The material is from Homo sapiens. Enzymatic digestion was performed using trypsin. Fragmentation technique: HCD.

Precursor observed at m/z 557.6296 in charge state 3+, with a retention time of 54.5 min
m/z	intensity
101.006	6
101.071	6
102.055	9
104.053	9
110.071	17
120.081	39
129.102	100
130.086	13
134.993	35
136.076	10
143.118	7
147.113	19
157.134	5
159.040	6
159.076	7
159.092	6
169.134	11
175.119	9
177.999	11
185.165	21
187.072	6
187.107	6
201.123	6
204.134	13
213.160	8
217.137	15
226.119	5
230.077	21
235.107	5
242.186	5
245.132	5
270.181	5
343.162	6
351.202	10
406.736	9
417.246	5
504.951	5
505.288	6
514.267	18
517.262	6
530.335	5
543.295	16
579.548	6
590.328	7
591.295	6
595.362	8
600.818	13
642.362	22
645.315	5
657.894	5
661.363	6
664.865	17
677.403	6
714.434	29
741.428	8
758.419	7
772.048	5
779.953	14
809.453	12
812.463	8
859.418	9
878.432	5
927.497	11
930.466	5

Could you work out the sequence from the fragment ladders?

The 3+ precursor ion, m/z 557.6296, has neutral mass 1669.867 Da.

Stepping through the y ions from the C-terminus, beginning from water plus a proton (19.018):
y1 147.113: +128.095 = K
y2 204.134: +57.021 = G
y3 351.202: +147.068 = F
y4 514.267: +163.065 = Y
y5 642.362: +128.095 = K
y6 741.428: +99.066 = V
y7 812.463: +71.035 = A
y8 927.497: +115.034 = D
Subtract the last y ion from the whole peptide (MH+): 743.38 = a gap (residues unknown)

For the b series, read from the N-terminus and start from a proton (1.007):
b1 159.040: +158.033 = D with the terminal +43.01
b2 230.077: +71.037 = A
b3 343.162: +113.085 = L/I
b? 645.315: +302.153 = a gap (residues unknown)
b? 859.418: +214.103 = tentatively D + V, order unknown
b? 930.466: +71.048 = A

Across the two ladders, b 645.315 to the complement of y 927.497: 99.07 = V

These singly charged ions give only part of the sequence: [Carbamyl]-DAL[gap 302.153]VDAVKYFGK. Leu and Ile weigh the same, so both are written L.

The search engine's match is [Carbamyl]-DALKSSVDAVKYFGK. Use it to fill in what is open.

302.153 = KSS (calculated 302.159)
Total: 1669.868 Da calculated, 1669.867 Da from the precursor.

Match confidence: 99%
Marked peaks: Imm-F at 120.081, y1-H2O at 129.102, y1-NH3 at 130.086, Imm-Y at 136.076, y1 at 147.113, b1 at 159.040, y2-NH3 at 187.107, y2 at 204.134, b2 at 230.077, b3 at 343.162, y3 at 351.202, y7^2+ at 406.736, y14^3+ at 504.951, y14^3+ M+1 at 505.288, y4 at 514.267, y11^2+ at 600.818, y5 at 642.362, b6 at 645.315, y12^2+ at 664.865, y6 at 741.428, y7 at 812.463, b8 at 859.418, y8 at 927.497, b9 at 930.466